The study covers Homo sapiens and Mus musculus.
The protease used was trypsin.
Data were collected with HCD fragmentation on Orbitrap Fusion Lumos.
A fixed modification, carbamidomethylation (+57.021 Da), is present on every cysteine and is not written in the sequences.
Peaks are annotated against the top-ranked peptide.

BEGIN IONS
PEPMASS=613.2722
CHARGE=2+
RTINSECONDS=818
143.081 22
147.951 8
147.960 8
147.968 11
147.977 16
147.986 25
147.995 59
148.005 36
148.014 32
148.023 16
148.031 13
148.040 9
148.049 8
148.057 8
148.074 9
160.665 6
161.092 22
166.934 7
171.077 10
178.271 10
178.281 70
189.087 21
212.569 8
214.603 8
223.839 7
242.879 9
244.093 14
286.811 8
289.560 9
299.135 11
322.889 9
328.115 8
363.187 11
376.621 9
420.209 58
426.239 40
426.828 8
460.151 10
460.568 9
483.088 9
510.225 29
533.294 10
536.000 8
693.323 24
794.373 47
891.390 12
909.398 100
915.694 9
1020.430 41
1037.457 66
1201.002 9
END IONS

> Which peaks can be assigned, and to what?
161.092 (a2), 171.077 (b2-H2O), 189.087 (b2), 244.093 (internal QD), 299.135 (b3-H2O), 363.187 (y3), 420.209 (y4), 510.225 (y9-H2O++), 533.294 (y5), 693.323 (y6), 794.373 (y7), 891.390 (y8-H2O), 909.398 (y8), 1020.430 (y9-NH3), 1037.457 (y9)

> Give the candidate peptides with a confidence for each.
STQDTCIGSEK
How sure: 0.99
Other candidates: none in contention

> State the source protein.
Coiled-coil domain-containing protein 66 (CCDC66, A2RUB6, Homo sapiens), residues 56 to 66.

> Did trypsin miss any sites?
None present.